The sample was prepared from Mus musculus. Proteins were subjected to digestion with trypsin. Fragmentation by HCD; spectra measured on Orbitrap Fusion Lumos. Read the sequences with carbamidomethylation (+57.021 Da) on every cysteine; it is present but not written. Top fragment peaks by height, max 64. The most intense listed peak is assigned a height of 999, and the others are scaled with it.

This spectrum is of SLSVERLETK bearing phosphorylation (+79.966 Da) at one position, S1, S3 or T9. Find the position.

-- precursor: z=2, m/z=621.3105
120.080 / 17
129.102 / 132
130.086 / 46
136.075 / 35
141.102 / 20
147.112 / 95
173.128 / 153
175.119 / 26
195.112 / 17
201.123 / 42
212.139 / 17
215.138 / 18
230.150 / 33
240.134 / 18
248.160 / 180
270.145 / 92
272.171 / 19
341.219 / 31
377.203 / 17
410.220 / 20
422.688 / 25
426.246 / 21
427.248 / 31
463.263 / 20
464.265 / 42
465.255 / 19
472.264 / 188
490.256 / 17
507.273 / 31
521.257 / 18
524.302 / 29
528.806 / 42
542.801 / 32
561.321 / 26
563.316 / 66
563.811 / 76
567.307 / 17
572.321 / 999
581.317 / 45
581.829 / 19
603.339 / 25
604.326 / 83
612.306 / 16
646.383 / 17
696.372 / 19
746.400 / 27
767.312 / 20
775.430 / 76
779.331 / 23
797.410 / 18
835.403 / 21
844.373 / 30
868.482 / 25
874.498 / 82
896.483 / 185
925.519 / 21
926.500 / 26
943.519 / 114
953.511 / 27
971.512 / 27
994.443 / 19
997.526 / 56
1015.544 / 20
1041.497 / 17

The peptide is SLS[+79.9663]VERLETK, with the modification on S3. For b2 at 201.123, y8^2 at 521.257 and y8 at 1041.497, S3 gives a match and placement on S1 gives none. S3 accounts for y2 at 248.160, y6 at 775.430 and y7 at 874.498, which T9 cannot do.

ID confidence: confident
Fragment ions:
129.10: y1-18
130.09: y1-17
147.11: y1
173.13: a2
201.12: b2
230.15: y2-18
248.16: y2
270.15: b3-98
377.20: y3
472.26: y8-98^2
521.26: y8^2
528.81: y9-98^2
572.32: precursor-98^2
612.31: precursor-18^2
646.38: y5
775.43: y6
874.50: y7
896.48: b8-98
943.52: y8-98
997.53: b9-98
1041.50: y8